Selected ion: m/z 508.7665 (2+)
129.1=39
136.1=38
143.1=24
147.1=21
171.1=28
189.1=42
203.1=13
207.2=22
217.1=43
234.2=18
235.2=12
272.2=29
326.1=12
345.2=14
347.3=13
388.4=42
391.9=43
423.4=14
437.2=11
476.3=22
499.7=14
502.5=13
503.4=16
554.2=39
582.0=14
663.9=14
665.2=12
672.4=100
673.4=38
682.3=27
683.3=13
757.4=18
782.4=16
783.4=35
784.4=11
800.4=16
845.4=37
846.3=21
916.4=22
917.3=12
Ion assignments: 147.1 -> y1, 234.2 -> y2, 347.3 -> y3, 476.3 -> y4, 672.4 -> y6, 800.4 -> y7, 217.1 -> b2, 345.2 -> b3, 783.4 -> b7, 129.1 -> y1-H2O, 189.1 -> a2, 499.7 -> p-H2O^2, 673.4 -> y6 iso1, 784.4 -> b7 iso1
Call: SEQPVEISK
Probability: 99%
Not ruled out: none found
Formula: C43H73N11O17
Explained intensity: 43%
Bonds covered: 6 of 8
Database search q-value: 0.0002
Neutral mass: 1015.518 Da
Stretches of unproven order: S1-E2, P4-V5

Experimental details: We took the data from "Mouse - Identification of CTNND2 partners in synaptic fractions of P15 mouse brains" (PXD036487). The sample originates from Mus musculus. Sample details: strain: Swiss; material: brain synaptic membrane fraction; time: postnatal day 15. Digested with trypsin. Measured on Orbitrap Fusion (HCD). Fragment masses are of low resolution, good to about 0.5 m/z.